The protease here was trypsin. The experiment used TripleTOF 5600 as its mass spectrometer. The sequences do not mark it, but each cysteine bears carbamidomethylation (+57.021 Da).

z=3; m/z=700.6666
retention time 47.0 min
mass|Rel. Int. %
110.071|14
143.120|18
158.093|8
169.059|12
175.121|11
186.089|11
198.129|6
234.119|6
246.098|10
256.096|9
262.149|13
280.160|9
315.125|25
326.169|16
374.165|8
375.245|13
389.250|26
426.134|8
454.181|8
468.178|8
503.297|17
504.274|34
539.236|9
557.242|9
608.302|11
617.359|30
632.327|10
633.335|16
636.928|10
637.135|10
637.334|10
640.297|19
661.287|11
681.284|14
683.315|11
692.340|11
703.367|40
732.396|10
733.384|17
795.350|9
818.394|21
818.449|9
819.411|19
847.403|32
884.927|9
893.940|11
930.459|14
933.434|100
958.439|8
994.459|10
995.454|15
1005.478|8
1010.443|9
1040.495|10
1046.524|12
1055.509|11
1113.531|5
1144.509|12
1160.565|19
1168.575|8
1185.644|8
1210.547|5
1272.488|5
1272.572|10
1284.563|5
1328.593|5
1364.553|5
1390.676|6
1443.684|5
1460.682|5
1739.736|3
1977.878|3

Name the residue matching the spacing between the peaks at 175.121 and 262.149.
Between the peaks lies a gap of 87.028, matching serine (S), for which the residue mass is 87.032.

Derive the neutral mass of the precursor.
2098.978 Da, the result of (m/z minus 1.00728) times 3.

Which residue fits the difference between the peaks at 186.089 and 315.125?
The gap comes to 129.036. The residue that fits is glutamate (E), residue mass 129.043.

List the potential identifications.
NAEPVEATQNLDDAEQISR - firm, 99%

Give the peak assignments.
a2	158.09
b2-NH3	169.06
y1	175.12
b2	186.09
y2	262.15
b3	315.13
y3	375.25
y4	503.30
y5	632.33
b6	640.30
y6	703.37
b8-NH3	795.35
y7	818.39
y16-NH3 2+	884.93
y8	933.43
y9	1046.52
y10	1160.57
y13-NH3	1443.68
y13	1460.68